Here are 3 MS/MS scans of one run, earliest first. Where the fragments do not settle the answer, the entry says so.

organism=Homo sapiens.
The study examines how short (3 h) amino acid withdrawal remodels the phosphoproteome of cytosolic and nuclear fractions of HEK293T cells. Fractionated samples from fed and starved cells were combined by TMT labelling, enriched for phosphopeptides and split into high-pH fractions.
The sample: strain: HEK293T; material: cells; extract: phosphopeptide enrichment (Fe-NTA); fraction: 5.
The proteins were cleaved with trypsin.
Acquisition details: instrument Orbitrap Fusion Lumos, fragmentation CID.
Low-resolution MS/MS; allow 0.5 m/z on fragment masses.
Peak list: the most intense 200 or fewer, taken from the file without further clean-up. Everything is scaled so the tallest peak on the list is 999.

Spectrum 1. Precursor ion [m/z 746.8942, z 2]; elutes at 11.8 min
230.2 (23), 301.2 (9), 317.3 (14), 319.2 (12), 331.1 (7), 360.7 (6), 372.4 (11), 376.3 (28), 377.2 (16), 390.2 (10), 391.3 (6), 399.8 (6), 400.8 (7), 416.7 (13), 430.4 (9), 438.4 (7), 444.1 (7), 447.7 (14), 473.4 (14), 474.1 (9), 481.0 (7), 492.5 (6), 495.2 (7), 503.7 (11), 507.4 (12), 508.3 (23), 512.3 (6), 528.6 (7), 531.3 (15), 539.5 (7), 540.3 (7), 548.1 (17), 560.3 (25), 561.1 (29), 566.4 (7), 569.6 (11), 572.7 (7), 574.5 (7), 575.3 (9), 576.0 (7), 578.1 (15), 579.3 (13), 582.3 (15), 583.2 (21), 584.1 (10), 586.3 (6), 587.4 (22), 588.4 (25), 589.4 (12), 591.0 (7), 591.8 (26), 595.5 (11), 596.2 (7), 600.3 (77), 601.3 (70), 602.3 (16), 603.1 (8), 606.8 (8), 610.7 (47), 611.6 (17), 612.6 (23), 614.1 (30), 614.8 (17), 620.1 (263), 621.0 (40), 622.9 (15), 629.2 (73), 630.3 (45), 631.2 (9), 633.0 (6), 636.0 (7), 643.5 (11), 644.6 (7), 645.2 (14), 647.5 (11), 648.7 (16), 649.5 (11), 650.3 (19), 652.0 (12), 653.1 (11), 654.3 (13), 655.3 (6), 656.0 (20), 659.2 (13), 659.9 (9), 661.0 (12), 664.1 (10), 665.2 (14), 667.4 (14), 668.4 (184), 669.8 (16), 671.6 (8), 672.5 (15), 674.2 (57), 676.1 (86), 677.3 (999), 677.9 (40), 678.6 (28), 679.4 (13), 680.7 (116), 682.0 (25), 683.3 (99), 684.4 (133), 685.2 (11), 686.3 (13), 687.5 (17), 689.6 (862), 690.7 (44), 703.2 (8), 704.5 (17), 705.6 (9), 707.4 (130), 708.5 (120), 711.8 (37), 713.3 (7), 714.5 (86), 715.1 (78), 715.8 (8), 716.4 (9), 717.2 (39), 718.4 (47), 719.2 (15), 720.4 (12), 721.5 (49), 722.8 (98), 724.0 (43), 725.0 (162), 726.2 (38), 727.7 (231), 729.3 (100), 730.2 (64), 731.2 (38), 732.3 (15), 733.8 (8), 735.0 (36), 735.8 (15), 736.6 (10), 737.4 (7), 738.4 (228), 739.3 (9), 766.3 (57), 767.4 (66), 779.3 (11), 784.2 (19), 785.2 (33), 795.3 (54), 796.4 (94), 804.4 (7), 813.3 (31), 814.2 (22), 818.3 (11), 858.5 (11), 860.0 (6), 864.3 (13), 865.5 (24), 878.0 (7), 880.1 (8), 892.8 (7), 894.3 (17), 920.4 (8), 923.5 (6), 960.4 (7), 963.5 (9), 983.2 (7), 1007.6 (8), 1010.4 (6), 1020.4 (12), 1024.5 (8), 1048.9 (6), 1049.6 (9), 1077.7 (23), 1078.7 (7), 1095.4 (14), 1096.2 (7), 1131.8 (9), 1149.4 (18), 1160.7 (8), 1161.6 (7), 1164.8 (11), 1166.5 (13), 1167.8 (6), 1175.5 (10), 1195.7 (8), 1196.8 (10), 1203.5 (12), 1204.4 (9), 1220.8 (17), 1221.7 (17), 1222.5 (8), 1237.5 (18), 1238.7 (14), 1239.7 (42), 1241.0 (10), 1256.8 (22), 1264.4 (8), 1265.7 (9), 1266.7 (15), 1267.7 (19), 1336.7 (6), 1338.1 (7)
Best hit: (tmt)-SVGRPSPLAS(ph)GR
Match confidence: about even, 50%
Other contenders: (tmt)-SVGRPS(ph)PLASGR (about even, 40%)
Too few site-determining ions to place the modification firmly.
Ions assigned, assuming the first: 796.4 -> b6-NH3, 767.4 -> y7, 766.3 -> y8-H3PO4, 795.3 -> b6-H2O, 813.3 -> b6, 612.6 -> b4-NH3, 583.2 -> y5, 584.1 -> y5 iso1

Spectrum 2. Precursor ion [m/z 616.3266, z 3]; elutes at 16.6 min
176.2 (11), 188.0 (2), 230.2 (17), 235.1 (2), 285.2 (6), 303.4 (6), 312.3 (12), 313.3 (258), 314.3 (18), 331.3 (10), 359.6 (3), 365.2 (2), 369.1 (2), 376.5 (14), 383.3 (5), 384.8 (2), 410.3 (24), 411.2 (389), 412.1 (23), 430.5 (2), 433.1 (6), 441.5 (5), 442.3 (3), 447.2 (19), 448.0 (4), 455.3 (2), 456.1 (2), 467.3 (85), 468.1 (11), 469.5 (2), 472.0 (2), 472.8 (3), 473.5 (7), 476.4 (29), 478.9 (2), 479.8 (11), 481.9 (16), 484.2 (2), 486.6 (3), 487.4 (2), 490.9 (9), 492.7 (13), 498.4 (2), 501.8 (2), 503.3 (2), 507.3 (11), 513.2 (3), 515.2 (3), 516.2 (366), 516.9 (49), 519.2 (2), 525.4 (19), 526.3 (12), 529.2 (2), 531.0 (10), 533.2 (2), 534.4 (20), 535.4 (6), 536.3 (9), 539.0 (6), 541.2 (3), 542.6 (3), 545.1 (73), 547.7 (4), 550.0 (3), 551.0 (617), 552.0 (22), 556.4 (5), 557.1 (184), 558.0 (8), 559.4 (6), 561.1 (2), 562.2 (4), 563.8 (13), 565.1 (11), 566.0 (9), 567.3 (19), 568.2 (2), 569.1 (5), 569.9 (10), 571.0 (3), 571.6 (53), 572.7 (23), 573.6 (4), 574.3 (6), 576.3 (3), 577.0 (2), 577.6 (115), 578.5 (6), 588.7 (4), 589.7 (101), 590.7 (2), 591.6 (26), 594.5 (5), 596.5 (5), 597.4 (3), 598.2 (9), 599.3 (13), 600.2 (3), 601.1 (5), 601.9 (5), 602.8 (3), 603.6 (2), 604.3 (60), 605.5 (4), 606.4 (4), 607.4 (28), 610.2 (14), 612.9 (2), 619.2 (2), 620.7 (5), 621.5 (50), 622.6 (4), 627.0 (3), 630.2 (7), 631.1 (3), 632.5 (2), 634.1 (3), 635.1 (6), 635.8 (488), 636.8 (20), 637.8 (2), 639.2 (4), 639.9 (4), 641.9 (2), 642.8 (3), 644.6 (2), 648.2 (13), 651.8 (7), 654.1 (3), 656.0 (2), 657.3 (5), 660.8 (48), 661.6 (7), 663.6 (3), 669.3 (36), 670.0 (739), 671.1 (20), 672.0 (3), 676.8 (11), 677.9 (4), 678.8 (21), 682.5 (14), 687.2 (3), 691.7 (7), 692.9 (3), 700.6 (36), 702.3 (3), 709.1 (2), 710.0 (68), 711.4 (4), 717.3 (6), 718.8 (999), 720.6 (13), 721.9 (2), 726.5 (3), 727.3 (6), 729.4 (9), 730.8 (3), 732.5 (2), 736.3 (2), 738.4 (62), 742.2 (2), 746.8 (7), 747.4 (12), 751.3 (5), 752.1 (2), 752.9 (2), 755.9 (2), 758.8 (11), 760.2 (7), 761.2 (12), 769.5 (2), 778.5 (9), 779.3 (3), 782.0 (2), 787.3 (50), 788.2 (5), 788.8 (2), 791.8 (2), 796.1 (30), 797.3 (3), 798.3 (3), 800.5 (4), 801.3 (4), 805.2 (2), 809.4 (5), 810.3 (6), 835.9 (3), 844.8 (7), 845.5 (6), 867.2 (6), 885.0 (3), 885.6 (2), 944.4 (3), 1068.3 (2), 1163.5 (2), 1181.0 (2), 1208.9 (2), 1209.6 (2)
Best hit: (tmt)-T(ph)PPK(tmt)S(ph)PSSAK(tmt)
Match confidence: highly likely, 95%
Molecular formula: C67[13C]12H136N15[15N]3O27P2
Calculated mass: 1845.9611 Da
Precursor error: -1.7 ppm
Ions assigned: 718.8 -> y9²⁺ or y5, 670.0 -> y9-H3PO4²⁺ or y8²⁺, 411.2 -> b1, 516.2 -> b5-H3PO4²⁺, 577.6 -> a3, 710.0 -> y9-H2O²⁺, 700.6 -> y5-H2O, 410.3 -> b2-H3PO4, 412.1 -> b1 iso1, 534.4 -> y3, 535.4 -> y3 iso1

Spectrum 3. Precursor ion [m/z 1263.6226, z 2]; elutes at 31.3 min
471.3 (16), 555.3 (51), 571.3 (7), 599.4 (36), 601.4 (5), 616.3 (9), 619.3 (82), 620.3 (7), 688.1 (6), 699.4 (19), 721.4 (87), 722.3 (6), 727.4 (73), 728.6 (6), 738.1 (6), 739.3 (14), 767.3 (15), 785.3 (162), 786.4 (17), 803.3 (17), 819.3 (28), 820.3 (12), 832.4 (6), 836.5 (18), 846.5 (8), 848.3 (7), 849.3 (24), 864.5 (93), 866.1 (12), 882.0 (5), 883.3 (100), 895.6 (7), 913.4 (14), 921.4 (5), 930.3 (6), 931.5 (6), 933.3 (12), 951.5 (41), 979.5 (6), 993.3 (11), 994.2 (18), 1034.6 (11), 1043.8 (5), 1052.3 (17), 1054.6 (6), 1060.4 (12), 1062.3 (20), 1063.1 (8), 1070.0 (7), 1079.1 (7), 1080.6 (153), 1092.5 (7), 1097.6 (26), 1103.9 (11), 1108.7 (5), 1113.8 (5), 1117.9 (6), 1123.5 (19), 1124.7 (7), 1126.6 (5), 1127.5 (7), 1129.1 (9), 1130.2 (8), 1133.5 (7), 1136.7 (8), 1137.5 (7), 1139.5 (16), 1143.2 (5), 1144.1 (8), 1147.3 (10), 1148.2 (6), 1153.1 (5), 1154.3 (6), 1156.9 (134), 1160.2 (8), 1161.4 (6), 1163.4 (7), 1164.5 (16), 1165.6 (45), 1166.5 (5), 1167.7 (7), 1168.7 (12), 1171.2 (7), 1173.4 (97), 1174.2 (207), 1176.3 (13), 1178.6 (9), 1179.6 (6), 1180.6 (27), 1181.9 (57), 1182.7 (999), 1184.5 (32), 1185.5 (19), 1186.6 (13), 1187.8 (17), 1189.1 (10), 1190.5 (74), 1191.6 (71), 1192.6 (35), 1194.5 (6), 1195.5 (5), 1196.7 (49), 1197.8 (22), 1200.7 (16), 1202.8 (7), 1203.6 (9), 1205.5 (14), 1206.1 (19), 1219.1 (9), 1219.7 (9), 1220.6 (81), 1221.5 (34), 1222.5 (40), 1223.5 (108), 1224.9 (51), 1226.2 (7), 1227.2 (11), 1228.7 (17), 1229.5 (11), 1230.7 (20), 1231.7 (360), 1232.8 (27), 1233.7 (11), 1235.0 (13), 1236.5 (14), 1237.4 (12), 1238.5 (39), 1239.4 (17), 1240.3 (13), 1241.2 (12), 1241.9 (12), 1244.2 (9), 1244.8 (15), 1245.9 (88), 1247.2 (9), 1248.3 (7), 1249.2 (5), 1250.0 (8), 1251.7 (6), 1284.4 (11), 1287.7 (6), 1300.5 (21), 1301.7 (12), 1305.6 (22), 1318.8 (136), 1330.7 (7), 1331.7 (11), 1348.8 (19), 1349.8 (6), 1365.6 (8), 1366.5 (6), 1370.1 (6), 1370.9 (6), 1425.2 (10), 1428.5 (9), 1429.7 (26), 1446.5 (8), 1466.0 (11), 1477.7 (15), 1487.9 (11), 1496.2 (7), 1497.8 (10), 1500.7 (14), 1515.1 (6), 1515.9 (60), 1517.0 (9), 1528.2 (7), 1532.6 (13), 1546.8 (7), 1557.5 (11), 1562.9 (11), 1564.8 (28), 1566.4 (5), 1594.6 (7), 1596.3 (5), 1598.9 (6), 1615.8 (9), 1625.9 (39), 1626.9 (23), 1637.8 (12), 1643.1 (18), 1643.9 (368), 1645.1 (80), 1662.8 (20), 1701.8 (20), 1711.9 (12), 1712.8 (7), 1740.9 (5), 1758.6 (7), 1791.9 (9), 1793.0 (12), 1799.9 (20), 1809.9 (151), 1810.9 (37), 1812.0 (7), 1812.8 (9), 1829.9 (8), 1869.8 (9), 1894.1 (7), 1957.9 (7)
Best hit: (tmt)-LQQQHSEQPPLQPS(ph)PVM(ox)TR
Match confidence: almost certain, 98%
Molecular formula: C102[13C]4H174N30[15N]O36PS
Calculated mass: 2525.2301 Da
Precursor error: +0.2 ppm
Ions assigned: 1643.9 -> b12, 785.3 -> y7-H3PO4, 1080.6 -> b7, 1809.9 -> b14-H3PO4, 1318.8 -> y11, 883.3 -> y7, 864.5 -> b5, 619.3 -> y5, 1220.6 -> y11-H3PO4, 1645.1 -> b12 iso1, 1190.5 -> b8-H2O, 727.4 -> b4, 1515.9 -> b11, 951.5 -> b6, 1625.9 -> b12-H2O, 1810.9 -> b14-H3PO4 iso1, 599.4 -> b3, 1564.8 -> y14-H3PO4, 1180.6 -> a8, 1429.7 -> y12-NH3, 1305.6 -> b9, 1300.5 -> y11-H2O, 1701.8 -> y15-H3PO4, 786.4 -> y7-H3PO4 iso1, 1301.7 -> y11-H2O iso1, 1517.0 -> b11 iso1, 620.3 -> y5 iso1